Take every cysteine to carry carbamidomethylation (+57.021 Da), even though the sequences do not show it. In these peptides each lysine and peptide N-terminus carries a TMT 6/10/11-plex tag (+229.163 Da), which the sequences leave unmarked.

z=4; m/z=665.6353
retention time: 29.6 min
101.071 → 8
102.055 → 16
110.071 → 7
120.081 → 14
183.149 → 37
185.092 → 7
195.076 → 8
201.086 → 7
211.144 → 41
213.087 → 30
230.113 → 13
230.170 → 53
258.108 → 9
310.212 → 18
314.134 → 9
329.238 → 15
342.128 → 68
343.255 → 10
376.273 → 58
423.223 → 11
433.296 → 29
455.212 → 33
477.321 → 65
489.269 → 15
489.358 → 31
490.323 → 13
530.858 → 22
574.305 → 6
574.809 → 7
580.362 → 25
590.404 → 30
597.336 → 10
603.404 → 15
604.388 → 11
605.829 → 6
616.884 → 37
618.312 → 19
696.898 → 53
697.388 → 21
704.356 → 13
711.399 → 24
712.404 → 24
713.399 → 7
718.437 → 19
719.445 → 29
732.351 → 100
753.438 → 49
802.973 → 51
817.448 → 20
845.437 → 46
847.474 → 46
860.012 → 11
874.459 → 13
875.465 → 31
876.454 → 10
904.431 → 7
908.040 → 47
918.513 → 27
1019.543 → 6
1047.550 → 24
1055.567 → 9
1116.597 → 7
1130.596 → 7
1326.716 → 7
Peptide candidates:
#1 VCENIPIVLCGN(deam)KVDIK (confident)
Modifications: deamidation on N12
Formula: C109[13C]12H206N25[15N]3O33S2
Theoretical neutral mass: 2658.5057 Da
Error: +2.4 ppm
Explained intensity: 44%
Backbone bonds with an ion: 13 of 16
Precursor neutral mass: 2658.512 Da
Peak identities:
- y1, 376.273
- y2, 489.358
- y3, 604.388
- y5++, 530.858
- y7++, 616.884
- y8++, 696.898
- y9++, 753.438
- y10++, 802.973
- y12++, 908.040
- b1, 329.238
- b2, 489.269
- b3, 618.312
- b4, 732.351
- b5, 845.437
- b7, 1055.567
- a4, 704.356
- internal-PIV, 310.212
- E immonium, 102.055
- whole tag, 230.170

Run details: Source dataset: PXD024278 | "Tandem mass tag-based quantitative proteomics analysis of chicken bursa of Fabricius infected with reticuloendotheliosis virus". The material is from Gallus gallus. Conditions of this sample: strain: specific-pathogen-free chicken; material: bursa of Fabricius; fraction: 5. Proteolysis: trypsin. How were the spectra acquired? On Q Exactive Plus, using HCD.